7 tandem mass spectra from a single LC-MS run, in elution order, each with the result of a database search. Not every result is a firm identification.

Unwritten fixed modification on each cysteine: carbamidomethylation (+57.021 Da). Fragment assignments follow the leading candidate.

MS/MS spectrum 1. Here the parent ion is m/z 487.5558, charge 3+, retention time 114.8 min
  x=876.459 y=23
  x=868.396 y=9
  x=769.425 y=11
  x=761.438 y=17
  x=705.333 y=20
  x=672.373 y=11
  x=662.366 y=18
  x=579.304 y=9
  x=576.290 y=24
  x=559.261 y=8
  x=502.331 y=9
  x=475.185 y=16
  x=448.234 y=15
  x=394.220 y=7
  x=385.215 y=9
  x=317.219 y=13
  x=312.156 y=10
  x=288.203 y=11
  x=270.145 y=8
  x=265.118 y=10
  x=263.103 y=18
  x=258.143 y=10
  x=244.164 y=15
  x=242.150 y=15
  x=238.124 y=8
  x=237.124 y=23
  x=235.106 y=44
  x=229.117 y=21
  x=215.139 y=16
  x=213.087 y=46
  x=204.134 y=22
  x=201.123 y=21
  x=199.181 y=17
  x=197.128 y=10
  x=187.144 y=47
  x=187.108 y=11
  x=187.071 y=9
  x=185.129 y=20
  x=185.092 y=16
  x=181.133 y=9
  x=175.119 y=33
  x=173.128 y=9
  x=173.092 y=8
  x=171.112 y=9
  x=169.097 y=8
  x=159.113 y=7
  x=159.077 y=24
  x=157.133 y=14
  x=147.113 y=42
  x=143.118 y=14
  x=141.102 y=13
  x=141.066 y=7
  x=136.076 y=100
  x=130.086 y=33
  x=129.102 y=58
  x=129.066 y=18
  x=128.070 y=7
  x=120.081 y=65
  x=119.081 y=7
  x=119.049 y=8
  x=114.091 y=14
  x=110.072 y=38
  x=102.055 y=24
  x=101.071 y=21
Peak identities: 175.119 y1, 288.203 y2, 448.234 y3, 576.290 y4, 705.333 y5, 868.396 y6, 263.103 b2, 559.261 y4-17, 475.185 b4-18, 235.106 a2, 101.071 immonium Q, 102.055 immonium E, 120.081 immonium F, 136.076 immonium Y
Plausible peptides:
1. DFETVYEQCLR as its M+1 isotope - 0.99
Backbone bonds with an ion: 7 of 10; Taxon: Taeniopygia guttata; Neutral mass: 1459.646 Da (M+1 peak)

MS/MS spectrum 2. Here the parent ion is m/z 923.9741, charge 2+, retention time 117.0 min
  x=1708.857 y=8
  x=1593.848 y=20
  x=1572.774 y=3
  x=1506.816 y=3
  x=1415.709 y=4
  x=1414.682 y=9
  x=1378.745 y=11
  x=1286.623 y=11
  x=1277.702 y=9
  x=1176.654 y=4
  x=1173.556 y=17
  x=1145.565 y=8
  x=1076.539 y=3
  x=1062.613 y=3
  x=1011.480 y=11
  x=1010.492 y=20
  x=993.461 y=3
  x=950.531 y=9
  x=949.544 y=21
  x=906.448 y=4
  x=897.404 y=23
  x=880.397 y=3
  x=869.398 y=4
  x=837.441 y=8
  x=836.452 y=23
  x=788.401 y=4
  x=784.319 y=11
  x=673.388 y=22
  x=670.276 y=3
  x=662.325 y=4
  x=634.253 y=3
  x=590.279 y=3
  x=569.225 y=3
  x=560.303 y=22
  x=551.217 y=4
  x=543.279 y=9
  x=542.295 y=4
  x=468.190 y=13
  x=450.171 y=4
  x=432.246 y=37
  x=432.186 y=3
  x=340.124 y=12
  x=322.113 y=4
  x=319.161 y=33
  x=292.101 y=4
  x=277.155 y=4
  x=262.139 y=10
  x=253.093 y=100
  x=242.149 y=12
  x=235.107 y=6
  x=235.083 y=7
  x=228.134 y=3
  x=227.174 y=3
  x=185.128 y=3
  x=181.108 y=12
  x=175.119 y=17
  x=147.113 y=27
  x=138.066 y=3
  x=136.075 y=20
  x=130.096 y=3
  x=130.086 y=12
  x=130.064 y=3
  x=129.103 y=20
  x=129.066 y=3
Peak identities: 147.113 y1, 262.139 y2, 319.161 y3, 432.246 y4, 560.303 y5, 673.388 y6, 836.452 y7, 949.544 y8, 1062.613 y9, 1176.654 y10, 1277.702 y11, 1378.745 y12, 1506.816 y13, 1593.848 y14, 1708.857 y15, 253.093 b2, 340.124 b3, 468.190 b4, 569.225 b5, 670.276 b6, 784.319 b7, 897.404 b8, 1010.492 b9, 1173.556 b10, 1286.623 b11, 1414.682 b12, 129.103 y1-18, 130.086 y1-17, 542.295 y5-18, 543.279 y5-17, 235.083 b2-18, 322.113 b3-18, 450.171 b4-18, 551.217 b5-18, 880.397 b8-17, 993.461 b9-17, 227.174 internal-IL, 228.134 internal-NI, 242.149 internal-LQ, 277.155 internal-LY, 136.075 immonium Y
Plausible peptides:
1. HDSQTTNILYLQLGDK as its M+1 isotope - 0.99
Backbone bonds with an ion: 15 of 15; Taxon: Taeniopygia guttata; Neutral mass: 1845.934 Da (M+1 peak)

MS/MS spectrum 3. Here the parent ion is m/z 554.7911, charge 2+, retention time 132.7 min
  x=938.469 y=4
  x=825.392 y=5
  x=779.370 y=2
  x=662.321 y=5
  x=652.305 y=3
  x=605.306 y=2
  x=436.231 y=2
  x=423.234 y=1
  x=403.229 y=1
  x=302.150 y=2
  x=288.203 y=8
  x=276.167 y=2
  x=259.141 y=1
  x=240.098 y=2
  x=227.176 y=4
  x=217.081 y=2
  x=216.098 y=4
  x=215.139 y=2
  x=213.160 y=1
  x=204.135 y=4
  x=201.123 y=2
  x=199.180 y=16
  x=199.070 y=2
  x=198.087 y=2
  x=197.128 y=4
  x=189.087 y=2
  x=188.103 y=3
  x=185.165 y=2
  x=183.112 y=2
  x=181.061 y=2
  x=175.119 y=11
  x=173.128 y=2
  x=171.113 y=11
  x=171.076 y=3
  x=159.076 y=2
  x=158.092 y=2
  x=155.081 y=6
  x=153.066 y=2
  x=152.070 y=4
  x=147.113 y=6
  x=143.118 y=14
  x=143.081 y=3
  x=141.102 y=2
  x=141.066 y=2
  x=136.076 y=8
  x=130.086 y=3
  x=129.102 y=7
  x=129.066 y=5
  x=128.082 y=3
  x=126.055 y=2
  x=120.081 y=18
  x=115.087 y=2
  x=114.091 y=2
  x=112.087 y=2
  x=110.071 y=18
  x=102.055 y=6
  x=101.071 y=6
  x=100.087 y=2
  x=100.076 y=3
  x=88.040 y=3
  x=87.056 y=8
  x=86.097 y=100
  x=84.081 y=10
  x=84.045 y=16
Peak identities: 175.119 y1, 288.203 y2, 403.229 y3, 605.306 y4, 825.392 y6, 938.469 y7, 171.113 b2, 158.092 y1-17, 143.118 a2, 185.165 internal-VL-28, 213.160 internal-VL, 86.097 immonium L/I, 88.040 immonium D, 112.087 immonium R-17, 136.076 immonium Y
Plausible peptides:
1. AVLGYW[Oxidation]DIR - 0.75
2. other - 0.25
Neutral mass: 1107.568 Da

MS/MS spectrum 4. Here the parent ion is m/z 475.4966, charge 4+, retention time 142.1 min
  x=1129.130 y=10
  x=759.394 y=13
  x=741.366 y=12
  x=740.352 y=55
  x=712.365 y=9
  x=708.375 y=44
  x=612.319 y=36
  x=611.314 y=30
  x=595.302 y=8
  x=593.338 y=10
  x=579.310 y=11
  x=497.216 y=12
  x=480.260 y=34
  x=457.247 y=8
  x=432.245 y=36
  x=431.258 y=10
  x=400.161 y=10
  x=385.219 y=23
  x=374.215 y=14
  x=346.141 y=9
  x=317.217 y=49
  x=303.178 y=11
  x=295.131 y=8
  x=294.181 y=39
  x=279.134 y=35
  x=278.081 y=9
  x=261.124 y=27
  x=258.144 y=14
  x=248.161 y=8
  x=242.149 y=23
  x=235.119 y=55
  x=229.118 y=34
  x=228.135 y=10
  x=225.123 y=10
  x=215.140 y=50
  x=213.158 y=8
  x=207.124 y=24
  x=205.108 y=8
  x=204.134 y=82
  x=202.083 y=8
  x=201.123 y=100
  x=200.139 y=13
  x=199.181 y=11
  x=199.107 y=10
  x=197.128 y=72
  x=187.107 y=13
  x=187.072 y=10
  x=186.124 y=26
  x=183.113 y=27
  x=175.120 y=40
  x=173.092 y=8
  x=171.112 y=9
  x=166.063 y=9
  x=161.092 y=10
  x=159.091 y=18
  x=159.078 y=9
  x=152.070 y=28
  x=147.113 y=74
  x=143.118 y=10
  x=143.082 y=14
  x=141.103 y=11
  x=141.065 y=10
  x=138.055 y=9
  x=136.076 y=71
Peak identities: 175.120 y1, 303.178 y2, 374.215 y3, 612.319 y5, 759.394 y6, 579.310 y10^2+, 229.118 b2, 385.219 b3, 611.314 b5, 740.352 b6, 457.247 y4-18, 595.302 y5-17, 741.366 y6-18, 201.123 a2, 712.365 a6
Plausible peptides:
1. DLRPEEVADLFHTAQR as its M+2 isotope - 0.99
Backbone bonds with an ion: 9 of 15; Taxon: Taeniopygia guttata; Neutral mass: 1897.957 Da (M+2 peak)

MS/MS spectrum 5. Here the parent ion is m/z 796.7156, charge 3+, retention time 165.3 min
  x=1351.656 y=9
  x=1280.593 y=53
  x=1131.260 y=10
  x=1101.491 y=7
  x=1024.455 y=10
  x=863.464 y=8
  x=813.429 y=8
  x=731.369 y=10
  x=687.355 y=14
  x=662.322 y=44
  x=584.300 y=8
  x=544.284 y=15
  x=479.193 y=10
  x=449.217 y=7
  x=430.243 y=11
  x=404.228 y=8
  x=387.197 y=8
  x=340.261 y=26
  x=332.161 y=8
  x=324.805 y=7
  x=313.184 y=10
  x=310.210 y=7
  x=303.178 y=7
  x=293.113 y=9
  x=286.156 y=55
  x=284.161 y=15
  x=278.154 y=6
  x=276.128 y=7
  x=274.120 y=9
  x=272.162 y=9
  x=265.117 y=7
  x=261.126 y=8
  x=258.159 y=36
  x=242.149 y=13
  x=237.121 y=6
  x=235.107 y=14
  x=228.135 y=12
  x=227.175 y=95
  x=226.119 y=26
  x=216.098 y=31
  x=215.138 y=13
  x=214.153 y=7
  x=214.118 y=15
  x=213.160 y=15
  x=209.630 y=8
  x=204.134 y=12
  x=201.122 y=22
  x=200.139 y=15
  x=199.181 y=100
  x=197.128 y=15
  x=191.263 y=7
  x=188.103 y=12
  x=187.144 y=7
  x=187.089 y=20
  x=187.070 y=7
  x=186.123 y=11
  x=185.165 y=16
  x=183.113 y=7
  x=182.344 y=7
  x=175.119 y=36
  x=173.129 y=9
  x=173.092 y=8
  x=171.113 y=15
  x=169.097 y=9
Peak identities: 175.119 y1, 430.243 y4, 544.284 y5, 1351.656 y13, 286.156 b2, 449.217 b3, 258.159 a2, 272.162 internal-AVT, 479.193 internal-WYE
Plausible peptides:
1. VWYEWAVTAPACSALHNPTGR as its M+2 isotope - 0.60
2. other - 0.40
Neutral mass: 2387.125 Da (M+2 peak)

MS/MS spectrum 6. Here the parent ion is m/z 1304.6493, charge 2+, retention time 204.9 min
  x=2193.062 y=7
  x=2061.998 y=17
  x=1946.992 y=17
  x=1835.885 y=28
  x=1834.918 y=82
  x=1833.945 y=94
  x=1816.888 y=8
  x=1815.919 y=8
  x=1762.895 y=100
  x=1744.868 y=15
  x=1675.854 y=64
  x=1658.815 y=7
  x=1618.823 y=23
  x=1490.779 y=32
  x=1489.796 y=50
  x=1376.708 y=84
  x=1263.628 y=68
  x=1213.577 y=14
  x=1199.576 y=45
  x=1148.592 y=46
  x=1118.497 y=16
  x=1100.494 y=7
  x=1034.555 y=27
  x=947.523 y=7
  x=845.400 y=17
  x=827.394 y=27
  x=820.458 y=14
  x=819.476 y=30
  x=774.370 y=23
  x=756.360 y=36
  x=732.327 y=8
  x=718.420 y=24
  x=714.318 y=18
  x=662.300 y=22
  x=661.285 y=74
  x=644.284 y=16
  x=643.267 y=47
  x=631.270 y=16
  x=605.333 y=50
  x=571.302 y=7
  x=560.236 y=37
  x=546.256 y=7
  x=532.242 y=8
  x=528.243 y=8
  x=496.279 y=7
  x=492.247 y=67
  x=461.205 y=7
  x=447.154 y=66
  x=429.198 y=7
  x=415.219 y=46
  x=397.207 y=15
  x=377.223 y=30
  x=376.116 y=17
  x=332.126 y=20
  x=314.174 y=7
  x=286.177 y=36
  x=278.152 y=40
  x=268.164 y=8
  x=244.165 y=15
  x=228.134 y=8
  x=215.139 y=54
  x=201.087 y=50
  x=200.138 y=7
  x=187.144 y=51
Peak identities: 278.152 y2, 377.223 y3, 492.247 y4, 605.333 y5, 718.420 y6, 819.476 y7, 947.523 y8, 1034.555 y9, 1148.592 y10, 1263.628 y11, 1376.708 y12, 1489.796 y13, 1618.823 y14, 1675.854 y15, 1762.895 y16, 1833.945 y17, 1946.992 y18, 2061.998 y19, 2193.062 y20, 215.139 b2, 286.177 b3, 415.219 b4, 546.256 b5, 661.285 b6, 774.370 b7, 845.400 b8, 1118.497 b11, 1658.815 y15-17, 1744.868 y16-18, 1815.919 y17-18, 1816.888 y17-17, 268.164 b3-18, 397.207 b4-18, 528.243 b5-18, 643.267 b6-18, 756.360 b7-18, 827.394 b8-18, 1100.494 b11-18, 1213.577 b12-18, 187.144 a2, 201.087 internal-AE, 314.174 internal-IAE, 332.126 internal-AEM, 376.116 internal-EMD, 447.154 internal-AEMD
Plausible peptides:
1. TIAEMDIASGEILDNSQTLLDVMK as its M+1 isotope - 0.99
Backbone bonds with an ion: 21 of 23; Neutral mass: 2607.284 Da (M+1 peak)

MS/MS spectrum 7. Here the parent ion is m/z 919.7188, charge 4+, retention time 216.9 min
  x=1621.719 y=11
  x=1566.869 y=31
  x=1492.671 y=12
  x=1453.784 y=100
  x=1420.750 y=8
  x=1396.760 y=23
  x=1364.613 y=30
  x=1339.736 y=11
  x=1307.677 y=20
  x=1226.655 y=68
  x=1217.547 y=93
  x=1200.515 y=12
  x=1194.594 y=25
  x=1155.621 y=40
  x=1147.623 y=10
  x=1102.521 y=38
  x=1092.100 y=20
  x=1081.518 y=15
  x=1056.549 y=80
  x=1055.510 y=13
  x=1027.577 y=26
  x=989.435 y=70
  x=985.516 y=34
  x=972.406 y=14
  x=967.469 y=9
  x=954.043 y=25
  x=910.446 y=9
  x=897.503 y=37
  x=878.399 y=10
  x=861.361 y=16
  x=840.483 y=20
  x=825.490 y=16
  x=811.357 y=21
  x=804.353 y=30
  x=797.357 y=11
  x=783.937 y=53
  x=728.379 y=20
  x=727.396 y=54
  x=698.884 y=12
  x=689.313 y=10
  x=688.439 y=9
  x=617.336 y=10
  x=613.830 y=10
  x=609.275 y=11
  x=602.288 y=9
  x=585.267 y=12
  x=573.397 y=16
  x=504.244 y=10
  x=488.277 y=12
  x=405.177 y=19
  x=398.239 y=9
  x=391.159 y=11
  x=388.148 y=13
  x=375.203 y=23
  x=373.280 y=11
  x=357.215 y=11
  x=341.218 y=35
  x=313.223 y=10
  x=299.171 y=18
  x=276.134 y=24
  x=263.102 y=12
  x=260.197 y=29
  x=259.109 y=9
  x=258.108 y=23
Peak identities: 260.197 y2, 373.280 y3, 573.397 y5, 825.490 y7, 985.516 y8, 1056.549 y9, 1155.621 y10, 1226.655 y11, 613.830 y11^2+, 1339.736 y12, 1396.760 y13, 698.884 y13^2+, 1453.784 y14, 727.396 y14^2+, 1566.869 y15, 783.937 y15^2+, 840.483 y16^2+, 897.503 y17^2+, 954.043 y18^2+, 1027.577 y19^2+, 1092.100 y20^2+, 357.215 b3, 804.353 b7, 989.435 b9, 1102.521 b10, 1217.547 b11, 609.275 b11^2+, 1364.613 b12, 1492.671 b13, 1621.719 b14, 811.357 b14^2+, 1147.623 y21-17^2+, 585.267 b5-17, 972.406 b9-17, 1200.515 b11-17, 258.108 internal-QE, 263.102 internal-DF, 276.134 internal-FQ, 299.171 internal-GQL, 341.218 internal-LNL, 375.203 internal-FLN, 388.148 internal-SDGQ, 391.159 internal-DFQ, 398.239 internal-NLIG, 405.177 internal-FQE, 504.244 internal-QLDF
Plausible peptides:
1. KLDMNSDGQLDFQEFLNLIGGIAVACHDSLILK as its M+1 isotope - 0.99
Backbone bonds with an ion: 23 of 32; Taxon: Taeniopygia guttata; Neutral mass: 3674.846 Da (M+1 peak)

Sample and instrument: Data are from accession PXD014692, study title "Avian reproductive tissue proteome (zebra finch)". The sample is from Taeniopygia guttata. Sample details: run type: fraction series; extract: RIPA buffer protein extract, SDS-PAGE in-gel tryptic digest. The proteins underwent trypsin digestion. The measurements used Q Exactive as the mass spectrometer and HCD for fragmentation.